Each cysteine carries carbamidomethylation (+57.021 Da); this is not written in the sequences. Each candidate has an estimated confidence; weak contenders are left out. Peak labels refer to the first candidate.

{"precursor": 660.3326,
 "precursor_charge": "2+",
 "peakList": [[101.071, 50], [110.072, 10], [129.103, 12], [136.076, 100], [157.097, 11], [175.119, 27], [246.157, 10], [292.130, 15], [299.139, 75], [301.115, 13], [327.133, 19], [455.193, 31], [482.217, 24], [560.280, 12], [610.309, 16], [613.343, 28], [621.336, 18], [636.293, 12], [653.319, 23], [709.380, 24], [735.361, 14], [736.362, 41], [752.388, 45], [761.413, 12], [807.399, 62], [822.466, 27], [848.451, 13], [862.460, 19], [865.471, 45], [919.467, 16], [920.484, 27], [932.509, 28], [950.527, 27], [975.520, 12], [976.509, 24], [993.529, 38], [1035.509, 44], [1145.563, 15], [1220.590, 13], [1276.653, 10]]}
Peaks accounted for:
y1 +R 175.12
y2 +A 246.16
y5 +EFV 621.34
y6 +D 736.36
y7 +A 807.40
y8 +L 920.48
y9 +D 1035.51
y11 +GQ 1220.59
b2 +VG 157.10
a2 129.10
int(GQD) 301.12
imm Q 101.07
Top candidate: VGQDLADEFVAR
Confidence: almost certain
PTMs: none; Chemical formula: C57H90N16O20; Precursor mass error: -0.8 ppm; Matched intensity: 31%; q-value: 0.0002

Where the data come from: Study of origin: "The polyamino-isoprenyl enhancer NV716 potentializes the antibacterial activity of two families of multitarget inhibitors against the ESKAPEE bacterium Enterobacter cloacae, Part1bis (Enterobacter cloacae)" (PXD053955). Sample from Enterobacter cloacae. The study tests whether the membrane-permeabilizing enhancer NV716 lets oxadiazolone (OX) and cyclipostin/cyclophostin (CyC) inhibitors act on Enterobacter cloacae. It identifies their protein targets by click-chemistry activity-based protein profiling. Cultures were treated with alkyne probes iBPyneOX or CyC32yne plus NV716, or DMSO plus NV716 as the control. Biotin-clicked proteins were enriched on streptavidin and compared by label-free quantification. Sample conditions: strain: ATCC 23355; material: cell lysate; extract: streptavidin enrichment of click-labelled proteins. The protease used was trypsin. Which instrument? Q Exactive Plus. Charge deconvolution was applied to those fragments whose charge was readable.